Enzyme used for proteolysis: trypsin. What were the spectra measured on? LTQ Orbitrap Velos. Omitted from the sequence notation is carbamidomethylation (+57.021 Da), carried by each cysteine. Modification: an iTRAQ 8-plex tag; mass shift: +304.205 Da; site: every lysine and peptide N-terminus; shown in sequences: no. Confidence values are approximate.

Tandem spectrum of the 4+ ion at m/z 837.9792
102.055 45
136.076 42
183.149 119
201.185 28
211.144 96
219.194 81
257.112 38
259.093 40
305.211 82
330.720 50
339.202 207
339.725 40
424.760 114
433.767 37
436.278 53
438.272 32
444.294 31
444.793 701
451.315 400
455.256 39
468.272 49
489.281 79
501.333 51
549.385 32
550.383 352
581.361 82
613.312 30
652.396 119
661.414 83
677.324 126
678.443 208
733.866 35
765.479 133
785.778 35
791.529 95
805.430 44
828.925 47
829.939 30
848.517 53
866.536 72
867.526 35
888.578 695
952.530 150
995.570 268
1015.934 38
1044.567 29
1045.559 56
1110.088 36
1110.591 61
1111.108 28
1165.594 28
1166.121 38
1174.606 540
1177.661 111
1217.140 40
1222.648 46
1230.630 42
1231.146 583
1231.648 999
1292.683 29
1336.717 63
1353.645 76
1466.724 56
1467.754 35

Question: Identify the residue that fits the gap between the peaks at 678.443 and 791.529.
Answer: The gap comes to 113.086. The residue that fits is leucine or isoleucine (L/I), residue mass 113.084.

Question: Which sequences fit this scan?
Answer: YLALTEPDTYKGEEEIPLQVK (confidence 0.90)

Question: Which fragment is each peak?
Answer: immonium E at 102.055; immonium Y at 136.076; int IP-CO at 183.149; int IP at 211.144; int EE at 259.093; tag ion at 305.211; int PLQ at 339.202; y3++ at 339.725; y5-NH3++ at 436.278; int PLQV at 438.272; y5++ at 444.793; y1 at 451.315; b1 at 468.272; y6++ at 501.333; y2 at 550.383; b2 at 581.361; b3 at 652.396; y3-NH3 at 661.414; y3 at 678.443; b4 at 765.479; y4 at 791.529; b5-H2O at 848.517; b5 at 866.536; y5 at 888.578; b11++ at 952.530; b6 at 995.570; b13++ at 1045.559; b14++ at 1110.088; b14++ isotope at 1110.591; b15-H2O++ at 1165.594; b15++ at 1174.606; y15++ at 1177.661; b16-NH3++ at 1222.648; b16++ at 1231.146; b16++ isotope at 1231.648; y17++ at 1292.683